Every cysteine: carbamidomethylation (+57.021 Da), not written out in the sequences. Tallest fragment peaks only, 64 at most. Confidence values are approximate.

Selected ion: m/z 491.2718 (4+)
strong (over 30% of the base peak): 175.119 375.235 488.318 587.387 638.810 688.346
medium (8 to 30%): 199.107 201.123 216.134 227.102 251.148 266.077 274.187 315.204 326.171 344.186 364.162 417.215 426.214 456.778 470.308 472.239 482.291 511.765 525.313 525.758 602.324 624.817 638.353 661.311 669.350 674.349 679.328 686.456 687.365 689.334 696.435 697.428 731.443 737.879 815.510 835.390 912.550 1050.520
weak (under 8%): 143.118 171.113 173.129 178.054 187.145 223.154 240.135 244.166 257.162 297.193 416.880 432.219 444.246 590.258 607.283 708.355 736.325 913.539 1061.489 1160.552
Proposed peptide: SKVEKDPEHPEVVLTVR
Assignment confidence: 0.99
Close rivals: none
Calculated mass: 1961.0582 Da
Mass error: -0.0 ppm
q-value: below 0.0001
Source protein: DNA-binding response regulator MtrA (RAM_41070, A0A9R0P5H1)
Position in protein: 200-216
Taxon: Amycolatopsis mediterranei
Stretches of unproven order: S1-K2, K5-D6, P7-E8, P10-E11
Ion assignments: int TV-CO 173.129, y1+ 175.119, b2-NH3+ 199.107, int TV 201.123, b2+ 216.134, int PE 227.102, y2-NH3+ 257.162, y2+ 274.187, b3-H2O+ 297.193, b3+ 315.204, int PEV 326.171, b6++ 344.186, int PEH 364.162, y3+ 375.235, b11+++ 426.214, b4+ 444.246, y8++ 456.778, y4-H2O+ 470.308, int VEKD 472.239, y4+ 488.318, y9++ 525.313, b9++ 525.758, y5+ 587.387, int PEHPE 590.258, y11++ 638.353, b11++ 638.810, b6-H2O+ 669.350, y6+ 686.456, b6+ 687.365, b12++ 688.346, b13++ 737.879, y8+ 912.550, b9+ 1050.520

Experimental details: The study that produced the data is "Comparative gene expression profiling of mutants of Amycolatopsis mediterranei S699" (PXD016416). The origin of the sample is Amycolatopsis mediterranei S699. The sample: material: cells. Digest: trypsin. Note that the instrument was Q Exactive.